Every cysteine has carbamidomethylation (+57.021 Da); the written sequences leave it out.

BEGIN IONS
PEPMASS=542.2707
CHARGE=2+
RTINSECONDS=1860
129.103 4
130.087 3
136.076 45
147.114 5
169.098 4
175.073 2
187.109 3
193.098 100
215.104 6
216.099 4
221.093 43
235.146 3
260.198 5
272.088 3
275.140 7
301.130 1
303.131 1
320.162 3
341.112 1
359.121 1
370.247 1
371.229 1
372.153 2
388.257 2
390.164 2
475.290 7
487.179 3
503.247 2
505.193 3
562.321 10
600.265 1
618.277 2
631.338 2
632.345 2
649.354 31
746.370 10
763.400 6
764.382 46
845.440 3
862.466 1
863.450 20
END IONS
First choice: GYVN[Deamidated]SSSQIK
Confidence: 0.99
Close rivals: none
Modified residues: deamidation on N4 | Molecular formula: C46H74N12O18 | Monoisotopic mass: 1082.5244 Da | Mass error: +2.3 ppm | Explained intensity: 90% | Backbone bonds with an ion: 8 of 9 | Taxon: Homo sapiens | Residues whose order the peaks leave open: G1-Y2
Identified fragments:
129.103 y1-H2O
130.087 y1-NH3
136.076 immonium Y
147.114 y1
175.073 internal SS
187.109 internal VN[Deamidated]-CO
193.098 a2
215.104 internal VN[Deamidated]
216.099 internal SQ
221.093 b2
260.198 y2
303.131 internal SSQ
320.162 b3
370.247 y3-H2O
371.229 y3-NH3
388.257 y3
390.164 internal SSSQ
475.290 y4
505.193 b5-NH3
562.321 y5
631.338 y6-H2O
649.354 y6
746.370 y7-H2O
764.382 y7
845.440 y8-H2O
863.450 y8

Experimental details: The biological material was derived from Homo sapiens. The protein sample was treated with trypsin for digestion. Fragmentation technique: HCD.